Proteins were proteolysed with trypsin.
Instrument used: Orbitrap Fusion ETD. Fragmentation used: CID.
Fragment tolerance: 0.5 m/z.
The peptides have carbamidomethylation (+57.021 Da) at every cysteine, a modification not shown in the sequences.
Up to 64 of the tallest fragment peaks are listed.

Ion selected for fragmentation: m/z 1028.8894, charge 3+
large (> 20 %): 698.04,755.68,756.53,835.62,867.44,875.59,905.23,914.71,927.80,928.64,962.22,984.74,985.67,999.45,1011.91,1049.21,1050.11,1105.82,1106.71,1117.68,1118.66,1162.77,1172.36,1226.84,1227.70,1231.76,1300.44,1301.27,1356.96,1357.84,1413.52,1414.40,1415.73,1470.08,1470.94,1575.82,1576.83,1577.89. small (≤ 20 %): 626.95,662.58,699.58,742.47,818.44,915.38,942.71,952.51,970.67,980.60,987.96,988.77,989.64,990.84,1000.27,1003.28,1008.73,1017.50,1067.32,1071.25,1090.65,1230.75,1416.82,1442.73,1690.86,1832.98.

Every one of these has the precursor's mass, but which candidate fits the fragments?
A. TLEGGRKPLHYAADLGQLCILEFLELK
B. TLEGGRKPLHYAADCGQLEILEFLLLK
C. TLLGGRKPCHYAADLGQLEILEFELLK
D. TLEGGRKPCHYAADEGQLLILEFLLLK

TLEGGRKPLHYAADCGQLEILEFLLLK (B). Matched b and y ions per candidate: 13 for A, 26 for B, 3 for C and 12 for D.

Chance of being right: 99%
Annotation: {"875.59": "y7", "988.77": "y8", "1117.68": "y9", "1230.75": "y10", "1415.73": "y12", "1575.82": "y13", "1690.86": "y14", "1832.98": "y16", "1067.32": "y18^2", "1172.36": "y20^2", "914.71": "y24^3", "742.47": "b7", "952.51": "b9", "626.95": "b11^2", "662.58": "b12^2", "698.04": "b13^2", "755.68": "b14^2", "835.62": "b15^2", "927.80": "b17^2", "984.74": "b18^2", "1049.21": "b19^2", "1105.82": "b20^2", "1226.84": "b22^2", "1300.44": "b23^2", "867.44": "b23^3", "1356.96": "b24^2", "1413.52": "b25^2", "942.71": "b25^3", "1470.08": "b26^2", "970.67": "y8-H2O", "989.64": "y8 13C", "1118.66": "y9 13C", "1416.82": "y12 13C", "1576.83": "y13 13C"}